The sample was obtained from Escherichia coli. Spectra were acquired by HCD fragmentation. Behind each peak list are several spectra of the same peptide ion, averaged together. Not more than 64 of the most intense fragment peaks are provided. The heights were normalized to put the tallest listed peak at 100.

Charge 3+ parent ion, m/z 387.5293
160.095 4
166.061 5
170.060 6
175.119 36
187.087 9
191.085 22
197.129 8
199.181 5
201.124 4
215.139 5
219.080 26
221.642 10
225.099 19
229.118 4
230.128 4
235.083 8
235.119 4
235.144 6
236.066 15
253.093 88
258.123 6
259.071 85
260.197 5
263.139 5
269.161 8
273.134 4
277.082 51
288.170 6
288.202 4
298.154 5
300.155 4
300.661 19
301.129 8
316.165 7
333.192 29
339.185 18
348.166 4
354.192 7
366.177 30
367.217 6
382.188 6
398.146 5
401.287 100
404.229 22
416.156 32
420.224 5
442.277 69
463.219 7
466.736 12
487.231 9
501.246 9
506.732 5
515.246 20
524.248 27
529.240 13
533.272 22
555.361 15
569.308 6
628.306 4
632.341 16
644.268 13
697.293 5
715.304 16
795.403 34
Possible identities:
1. IDHYVEAWK, probability 99%
PTMs: none | Calculated mass: 1159.5662 Da | Bonds covered: 7 of 8 | Source protein: Methylglyoxal reductase DkgA (dkgA, Q46857) | Protein's organism: Escherichia coli | Order not fixed by the main ion series: W8-K9
Explained peaks: 795.403 y6+ | 416.156 int(DHY) | 366.177 b3+ | 333.192 y2+ | 524.248 y8++ | 533.272 y4+ | 404.229 y3+ | 632.341 y5+ | 529.240 b4+ | 466.736 y7++ | 501.246 a4+ | 316.165 y2-NH3+ | 463.219 int(YVEA) | 348.166 b3-H2O+ | 628.306 b5+ | 300.155 int(VEA) | 229.118 b2+ | 201.124 a2+